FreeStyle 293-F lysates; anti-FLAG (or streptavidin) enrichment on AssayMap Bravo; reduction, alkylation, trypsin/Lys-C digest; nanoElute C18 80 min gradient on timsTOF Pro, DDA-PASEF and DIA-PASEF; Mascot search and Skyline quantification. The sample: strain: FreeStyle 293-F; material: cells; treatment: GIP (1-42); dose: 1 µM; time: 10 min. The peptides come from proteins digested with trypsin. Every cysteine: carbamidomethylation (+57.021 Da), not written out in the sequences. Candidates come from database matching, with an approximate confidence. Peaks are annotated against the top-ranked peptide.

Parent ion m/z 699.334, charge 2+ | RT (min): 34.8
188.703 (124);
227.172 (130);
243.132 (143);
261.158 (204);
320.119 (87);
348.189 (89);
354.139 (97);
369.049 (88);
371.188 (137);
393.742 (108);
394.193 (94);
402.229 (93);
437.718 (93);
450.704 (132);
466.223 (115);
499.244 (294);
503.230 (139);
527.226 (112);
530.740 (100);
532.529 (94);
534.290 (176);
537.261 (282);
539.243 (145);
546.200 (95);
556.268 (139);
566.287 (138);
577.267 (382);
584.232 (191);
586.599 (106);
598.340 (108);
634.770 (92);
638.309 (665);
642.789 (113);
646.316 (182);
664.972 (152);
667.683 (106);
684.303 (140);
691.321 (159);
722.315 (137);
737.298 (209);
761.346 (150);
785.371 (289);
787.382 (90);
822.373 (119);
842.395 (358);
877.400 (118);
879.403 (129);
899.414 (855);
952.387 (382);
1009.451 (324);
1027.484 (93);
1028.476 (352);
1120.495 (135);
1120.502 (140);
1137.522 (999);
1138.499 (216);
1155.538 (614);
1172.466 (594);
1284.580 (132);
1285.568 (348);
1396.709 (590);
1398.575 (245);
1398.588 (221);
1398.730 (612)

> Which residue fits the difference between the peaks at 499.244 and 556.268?
With a residue mass of 57.021, glycine (G) matches the gap of 57.024.

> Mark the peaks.
261.158: y2 +NK, 537.261: y4 +FE, 638.309: y5 +T, 785.371: y6 +F, 842.395: y7 +G, 899.414: y8 +G, 1027.484: y9 +Q, 1155.538: y10 +Q, 1284.580: y11 +E, 642.789: y11++, 243.132: b2 +IE, 371.188: b3 +Q, 499.244: b4 +Q, 556.268: b5 +G, 1137.522: b10, 1009.451: y9-H2O, 1138.499: y10-NH3, 539.243: b5-NH3, 1120.495: b10-NH3

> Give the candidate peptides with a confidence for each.
1) IEQQGGFTFENK: very strong

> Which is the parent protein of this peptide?
Importin-8 (IPO8, O15397), residues 1011 to 1022.